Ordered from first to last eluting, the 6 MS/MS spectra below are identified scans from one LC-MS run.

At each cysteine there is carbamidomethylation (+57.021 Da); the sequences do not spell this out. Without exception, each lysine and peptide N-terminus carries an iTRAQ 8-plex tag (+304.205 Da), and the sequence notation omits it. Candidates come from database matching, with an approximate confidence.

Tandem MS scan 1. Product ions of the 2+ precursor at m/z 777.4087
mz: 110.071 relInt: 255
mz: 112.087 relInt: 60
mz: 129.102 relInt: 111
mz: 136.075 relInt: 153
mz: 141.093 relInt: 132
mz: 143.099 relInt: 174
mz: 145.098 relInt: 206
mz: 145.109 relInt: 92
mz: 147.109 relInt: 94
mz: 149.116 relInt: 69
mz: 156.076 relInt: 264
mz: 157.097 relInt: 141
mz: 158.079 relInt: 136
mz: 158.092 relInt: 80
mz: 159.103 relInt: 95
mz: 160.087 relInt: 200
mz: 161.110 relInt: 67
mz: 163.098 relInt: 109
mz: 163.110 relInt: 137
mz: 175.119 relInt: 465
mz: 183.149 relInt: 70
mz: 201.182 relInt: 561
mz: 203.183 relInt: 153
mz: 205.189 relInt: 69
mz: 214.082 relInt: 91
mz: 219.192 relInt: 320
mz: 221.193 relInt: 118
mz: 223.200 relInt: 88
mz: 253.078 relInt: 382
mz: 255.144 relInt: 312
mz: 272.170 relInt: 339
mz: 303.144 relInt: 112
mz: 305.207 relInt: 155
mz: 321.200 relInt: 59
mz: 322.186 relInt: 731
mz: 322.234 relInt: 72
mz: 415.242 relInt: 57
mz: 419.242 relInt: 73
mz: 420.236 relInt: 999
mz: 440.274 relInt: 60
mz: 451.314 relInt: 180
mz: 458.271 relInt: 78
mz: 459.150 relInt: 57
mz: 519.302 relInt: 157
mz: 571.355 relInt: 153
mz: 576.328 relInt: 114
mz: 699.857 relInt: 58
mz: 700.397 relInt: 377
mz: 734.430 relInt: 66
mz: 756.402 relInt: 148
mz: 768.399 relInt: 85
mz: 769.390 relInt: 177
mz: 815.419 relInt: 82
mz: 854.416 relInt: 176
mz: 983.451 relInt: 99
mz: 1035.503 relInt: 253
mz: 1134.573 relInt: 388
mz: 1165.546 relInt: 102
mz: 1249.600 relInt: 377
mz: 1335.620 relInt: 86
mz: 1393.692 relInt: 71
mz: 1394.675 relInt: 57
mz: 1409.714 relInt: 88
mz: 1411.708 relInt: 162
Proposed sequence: DVGYDELSVPR, probability 99%
Mods: only the fixed ones; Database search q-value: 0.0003; Protein's organism: Penaeus vannamei; Residues whose order the peaks leave open: S8-V9
Peaks accounted for: 112.09 is Imm-R-NH3, 136.08 is Imm-Y, 158.09 is y1-NH3, 175.12 is y1, 255.14 is y2-NH3, 272.17 is y2, 420.24 is b1, 458.27 is y4, 519.30 is b2, 571.36 is y5, 576.33 is b3, 700.40 is y6, 768.40 is precursor-H2O++, 815.42 is y7, 854.42 is b5, 983.45 is b6, 1035.50 is y9, 1134.57 is y10, 1165.55 is b8-H2O

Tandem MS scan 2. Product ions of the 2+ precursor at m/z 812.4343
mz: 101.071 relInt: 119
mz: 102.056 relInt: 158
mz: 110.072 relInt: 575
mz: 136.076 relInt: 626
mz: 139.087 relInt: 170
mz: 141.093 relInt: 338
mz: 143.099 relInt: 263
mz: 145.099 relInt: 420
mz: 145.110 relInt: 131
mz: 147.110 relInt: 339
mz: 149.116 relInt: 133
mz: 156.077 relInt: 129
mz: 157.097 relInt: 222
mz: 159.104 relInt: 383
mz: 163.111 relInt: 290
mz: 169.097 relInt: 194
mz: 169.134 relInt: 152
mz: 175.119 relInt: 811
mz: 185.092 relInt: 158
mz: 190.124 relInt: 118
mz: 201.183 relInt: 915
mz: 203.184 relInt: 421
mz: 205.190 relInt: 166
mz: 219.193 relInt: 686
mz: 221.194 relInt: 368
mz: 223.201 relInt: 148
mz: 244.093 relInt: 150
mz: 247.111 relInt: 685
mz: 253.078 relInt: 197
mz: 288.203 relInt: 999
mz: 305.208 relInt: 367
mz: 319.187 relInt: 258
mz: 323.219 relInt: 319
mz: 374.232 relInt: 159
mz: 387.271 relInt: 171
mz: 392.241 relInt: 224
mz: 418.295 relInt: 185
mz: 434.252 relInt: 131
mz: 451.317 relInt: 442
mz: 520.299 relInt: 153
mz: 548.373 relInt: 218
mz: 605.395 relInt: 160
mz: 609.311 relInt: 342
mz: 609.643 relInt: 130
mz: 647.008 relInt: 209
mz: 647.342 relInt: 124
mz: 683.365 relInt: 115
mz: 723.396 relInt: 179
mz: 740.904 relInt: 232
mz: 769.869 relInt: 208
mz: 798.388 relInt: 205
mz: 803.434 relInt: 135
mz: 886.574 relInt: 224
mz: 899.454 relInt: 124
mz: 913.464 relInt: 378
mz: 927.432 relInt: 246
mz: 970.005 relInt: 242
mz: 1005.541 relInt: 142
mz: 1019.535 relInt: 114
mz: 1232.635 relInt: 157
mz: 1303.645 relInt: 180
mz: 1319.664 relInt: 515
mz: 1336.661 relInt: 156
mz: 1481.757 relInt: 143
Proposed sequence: SSLMLQEQDIR, probability 90%
Mods: only the fixed ones; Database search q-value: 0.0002; Protein's organism: Penaeus vannamei; Residues whose order the peaks leave open: S2-M4, L5-D9
Peaks accounted for: 101.07 is Imm-Q, 102.06 is Imm-E, 175.12 is y1, 288.20 is y2, 392.24 is b1, 723.40 is b4, 803.43 is precursor-H2O++, 1232.64 is y10, 1319.66 is b9-NH3, 1336.66 is b9

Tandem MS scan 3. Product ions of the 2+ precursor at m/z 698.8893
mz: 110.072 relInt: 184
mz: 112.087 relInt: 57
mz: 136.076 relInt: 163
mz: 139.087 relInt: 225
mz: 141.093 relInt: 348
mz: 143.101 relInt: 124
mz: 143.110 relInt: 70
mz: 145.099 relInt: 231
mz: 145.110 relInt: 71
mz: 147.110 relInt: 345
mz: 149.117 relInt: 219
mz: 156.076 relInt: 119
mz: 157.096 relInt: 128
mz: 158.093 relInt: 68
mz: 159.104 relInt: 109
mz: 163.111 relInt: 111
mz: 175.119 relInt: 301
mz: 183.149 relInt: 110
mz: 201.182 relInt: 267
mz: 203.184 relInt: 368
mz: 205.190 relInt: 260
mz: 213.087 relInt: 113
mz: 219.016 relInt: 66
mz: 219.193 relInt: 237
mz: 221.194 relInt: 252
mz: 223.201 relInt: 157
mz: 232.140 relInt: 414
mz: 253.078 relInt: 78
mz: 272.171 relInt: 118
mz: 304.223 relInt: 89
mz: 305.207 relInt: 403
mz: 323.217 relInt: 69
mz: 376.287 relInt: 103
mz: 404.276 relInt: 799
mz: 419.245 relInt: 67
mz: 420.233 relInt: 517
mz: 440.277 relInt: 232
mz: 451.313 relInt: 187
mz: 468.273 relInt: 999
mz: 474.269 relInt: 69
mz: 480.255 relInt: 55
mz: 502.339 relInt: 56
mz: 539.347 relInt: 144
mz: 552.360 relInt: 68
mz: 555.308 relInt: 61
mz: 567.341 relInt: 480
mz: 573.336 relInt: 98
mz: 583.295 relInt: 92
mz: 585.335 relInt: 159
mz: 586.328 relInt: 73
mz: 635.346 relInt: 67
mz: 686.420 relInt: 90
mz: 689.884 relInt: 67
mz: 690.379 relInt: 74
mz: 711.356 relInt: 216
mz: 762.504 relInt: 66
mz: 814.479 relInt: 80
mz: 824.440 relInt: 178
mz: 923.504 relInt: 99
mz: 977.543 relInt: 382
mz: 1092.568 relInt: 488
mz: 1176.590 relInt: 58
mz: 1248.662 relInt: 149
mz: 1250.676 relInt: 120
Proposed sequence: DYQIVLEGR, probability 99%
Mods: only the fixed ones; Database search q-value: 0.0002; Protein's organism: Penaeus vannamei; Residues whose order the peaks leave open: L6-E7
Peaks accounted for: 112.09 is Imm-R-NH3, 136.08 is Imm-Y, 158.09 is y1-NH3, 175.12 is y1, 232.14 is y2, 420.23 is b1, 474.27 is y4, 555.31 is a2, 573.34 is y5, 583.30 is b2, 686.42 is y6, 689.88 is precursor-H2O++, 690.38 is precursor-NH3++, 711.36 is b3, 814.48 is y7, 824.44 is b4, 923.50 is b5, 977.54 is y8

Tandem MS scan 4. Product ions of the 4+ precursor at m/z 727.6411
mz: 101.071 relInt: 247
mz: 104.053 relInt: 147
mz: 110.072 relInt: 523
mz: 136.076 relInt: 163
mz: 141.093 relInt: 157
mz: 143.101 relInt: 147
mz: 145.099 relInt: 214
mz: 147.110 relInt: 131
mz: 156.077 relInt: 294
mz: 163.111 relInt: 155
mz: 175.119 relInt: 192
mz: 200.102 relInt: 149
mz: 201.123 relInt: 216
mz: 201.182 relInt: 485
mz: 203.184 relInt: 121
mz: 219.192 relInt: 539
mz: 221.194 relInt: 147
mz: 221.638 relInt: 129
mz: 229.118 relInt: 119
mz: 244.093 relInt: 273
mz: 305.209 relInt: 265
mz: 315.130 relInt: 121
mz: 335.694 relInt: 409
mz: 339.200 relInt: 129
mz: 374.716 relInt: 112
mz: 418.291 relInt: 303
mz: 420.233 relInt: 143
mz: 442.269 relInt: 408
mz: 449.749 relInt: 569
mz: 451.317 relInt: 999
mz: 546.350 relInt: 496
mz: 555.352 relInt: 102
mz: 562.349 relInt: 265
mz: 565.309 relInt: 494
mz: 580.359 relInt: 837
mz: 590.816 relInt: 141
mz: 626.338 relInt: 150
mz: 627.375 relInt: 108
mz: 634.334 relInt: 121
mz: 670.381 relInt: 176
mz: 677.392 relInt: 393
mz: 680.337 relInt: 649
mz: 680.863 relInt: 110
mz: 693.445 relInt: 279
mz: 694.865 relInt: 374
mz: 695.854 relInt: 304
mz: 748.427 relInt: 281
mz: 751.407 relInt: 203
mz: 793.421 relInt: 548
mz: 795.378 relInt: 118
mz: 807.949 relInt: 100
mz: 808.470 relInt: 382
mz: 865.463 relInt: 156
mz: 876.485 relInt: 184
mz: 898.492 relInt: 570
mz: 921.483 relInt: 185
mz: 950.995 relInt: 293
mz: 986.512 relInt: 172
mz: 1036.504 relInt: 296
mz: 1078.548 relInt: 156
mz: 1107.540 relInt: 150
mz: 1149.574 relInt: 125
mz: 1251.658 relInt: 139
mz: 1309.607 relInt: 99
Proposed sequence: HIDIDPANAHILDGNAQDLEK, probability 99%
Mods: only the fixed ones; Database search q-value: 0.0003; Protein's organism: Penaeus vannamei; Residues whose order the peaks leave open: I4-D5, P6-A7, G14-N15
Peaks accounted for: 101.07 is Imm-Q, 110.07 is Imm-H, 200.10 is internal AQ, 201.12 is internal ID-CO, 221.64 is b1++, 229.12 is internal ID, 244.09 is internal QD, 315.13 is internal AQD, 335.69 is b3++, 442.27 is b1, 449.75 is b5++, 451.32 is y1, 555.35 is b2, 562.35 is y2-H2O, 580.36 is y2, 590.82 is b8++, 626.34 is b9++, 634.33 is b15+++, 670.38 is b3, 693.45 is y3, 694.87 is b10++, 751.41 is b11++, 807.95 is b12++, 808.47 is y4, 865.46 is b13++, 898.49 is b5, 921.48 is y14++, 951.00 is b15++, 986.51 is b16++, 1251.66 is b9

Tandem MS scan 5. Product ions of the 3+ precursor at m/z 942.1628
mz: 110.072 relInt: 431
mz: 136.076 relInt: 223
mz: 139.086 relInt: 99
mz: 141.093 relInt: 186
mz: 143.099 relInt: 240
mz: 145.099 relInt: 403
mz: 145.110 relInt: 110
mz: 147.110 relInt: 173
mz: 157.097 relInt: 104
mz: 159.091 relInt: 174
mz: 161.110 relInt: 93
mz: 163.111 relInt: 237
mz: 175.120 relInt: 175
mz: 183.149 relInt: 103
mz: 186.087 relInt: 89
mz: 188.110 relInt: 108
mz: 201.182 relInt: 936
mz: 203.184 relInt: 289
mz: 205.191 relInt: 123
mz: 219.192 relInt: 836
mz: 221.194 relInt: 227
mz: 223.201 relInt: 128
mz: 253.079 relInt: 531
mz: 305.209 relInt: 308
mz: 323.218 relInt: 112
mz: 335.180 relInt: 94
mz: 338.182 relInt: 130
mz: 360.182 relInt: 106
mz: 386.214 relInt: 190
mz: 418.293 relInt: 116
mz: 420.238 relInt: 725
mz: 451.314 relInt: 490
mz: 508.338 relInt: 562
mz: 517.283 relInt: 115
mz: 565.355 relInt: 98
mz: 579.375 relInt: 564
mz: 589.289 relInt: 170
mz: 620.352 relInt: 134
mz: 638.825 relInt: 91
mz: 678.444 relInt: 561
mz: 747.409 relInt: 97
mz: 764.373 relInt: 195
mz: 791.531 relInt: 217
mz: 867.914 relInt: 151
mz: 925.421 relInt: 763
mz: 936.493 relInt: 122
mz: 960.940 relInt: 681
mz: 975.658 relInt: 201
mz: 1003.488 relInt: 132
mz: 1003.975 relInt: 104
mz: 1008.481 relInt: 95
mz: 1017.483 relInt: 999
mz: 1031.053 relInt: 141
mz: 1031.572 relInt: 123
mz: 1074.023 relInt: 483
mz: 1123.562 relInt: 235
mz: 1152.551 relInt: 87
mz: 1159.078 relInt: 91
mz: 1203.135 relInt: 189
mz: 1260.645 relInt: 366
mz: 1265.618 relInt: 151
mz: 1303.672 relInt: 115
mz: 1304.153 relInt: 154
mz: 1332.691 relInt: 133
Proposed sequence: DSAGELRPCEWEDALIVAGK, probability 99%
Mods: only the fixed ones; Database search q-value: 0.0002; Protein's organism: Penaeus vannamei; Residues whose order the peaks leave open: S2-E5, L6-R7, P8-E12
Peaks accounted for: 159.09 is Imm-W, 420.24 is b1, 451.31 is y1, 508.34 is y2, 517.28 is b7++, 579.38 is y3, 678.44 is y4, 764.37 is b5, 791.53 is y5, 867.91 is b12++, 925.42 is b13++, 936.49 is precursor-NH3+++, 960.94 is b14++, 975.66 is y7, 1008.48 is b15-H2O++, 1017.48 is b15++, 1031.05 is y15++, 1074.02 is b16++, 1123.56 is b17++, 1159.08 is b18++, 1203.14 is y19++

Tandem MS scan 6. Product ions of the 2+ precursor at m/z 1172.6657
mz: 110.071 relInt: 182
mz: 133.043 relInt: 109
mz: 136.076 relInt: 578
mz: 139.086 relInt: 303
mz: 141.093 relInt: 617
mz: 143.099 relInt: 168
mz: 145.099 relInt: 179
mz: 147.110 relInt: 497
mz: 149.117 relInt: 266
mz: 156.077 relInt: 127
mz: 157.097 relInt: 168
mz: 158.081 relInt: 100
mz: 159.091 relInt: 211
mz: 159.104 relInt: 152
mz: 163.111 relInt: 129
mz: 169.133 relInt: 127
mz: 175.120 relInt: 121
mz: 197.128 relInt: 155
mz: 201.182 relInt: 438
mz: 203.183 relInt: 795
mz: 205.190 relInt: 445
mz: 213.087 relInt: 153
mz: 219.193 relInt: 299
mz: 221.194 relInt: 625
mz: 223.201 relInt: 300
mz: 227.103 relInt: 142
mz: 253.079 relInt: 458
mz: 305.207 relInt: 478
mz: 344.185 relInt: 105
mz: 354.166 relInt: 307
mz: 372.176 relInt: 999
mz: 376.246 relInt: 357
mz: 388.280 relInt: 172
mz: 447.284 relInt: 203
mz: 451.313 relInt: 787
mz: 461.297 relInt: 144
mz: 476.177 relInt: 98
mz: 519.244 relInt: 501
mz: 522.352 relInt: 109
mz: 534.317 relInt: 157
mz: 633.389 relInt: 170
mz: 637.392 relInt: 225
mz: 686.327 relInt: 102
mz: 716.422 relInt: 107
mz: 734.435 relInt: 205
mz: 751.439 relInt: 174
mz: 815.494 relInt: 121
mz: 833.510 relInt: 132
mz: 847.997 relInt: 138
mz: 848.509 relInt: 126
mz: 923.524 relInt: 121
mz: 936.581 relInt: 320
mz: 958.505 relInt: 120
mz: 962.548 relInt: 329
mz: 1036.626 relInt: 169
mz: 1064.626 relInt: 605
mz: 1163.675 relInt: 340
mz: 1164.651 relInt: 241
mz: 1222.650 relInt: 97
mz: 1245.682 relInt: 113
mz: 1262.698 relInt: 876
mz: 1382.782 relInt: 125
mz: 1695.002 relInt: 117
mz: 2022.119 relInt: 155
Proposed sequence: AASVTVEPYWPGLFAK, probability 99%
Mods: only the fixed ones; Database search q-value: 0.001; Protein's organism: Penaeus vannamei; Residues whose order the peaks leave open: P8-Y9, P11-F14
Peaks accounted for: 136.08 is Imm-Y, 159.09 is Imm-W, 376.25 is b1, 447.28 is b2, 451.31 is y1, 522.35 is y2, 534.32 is b3, 633.39 is b4, 716.42 is b5-H2O, 734.44 is b5, 815.49 is b6-H2O, 833.51 is b6, 936.58 is y6, 962.55 is b7, 1163.68 is precursor-H2O++, 1222.65 is b9, 1382.78 is y9

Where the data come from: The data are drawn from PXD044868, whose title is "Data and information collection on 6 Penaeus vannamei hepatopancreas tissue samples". Biological source: Penaeus vannamei. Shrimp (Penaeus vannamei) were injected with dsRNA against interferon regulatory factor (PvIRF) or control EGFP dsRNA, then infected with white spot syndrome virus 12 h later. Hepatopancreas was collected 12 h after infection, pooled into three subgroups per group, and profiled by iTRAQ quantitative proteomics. Recorded for this sample: material: hepatopancreas; treatment: white spot syndrome virus infection; time: 12 h post infection. Digestion protease: trypsin. Instrument for these spectra: Q Exactive HF.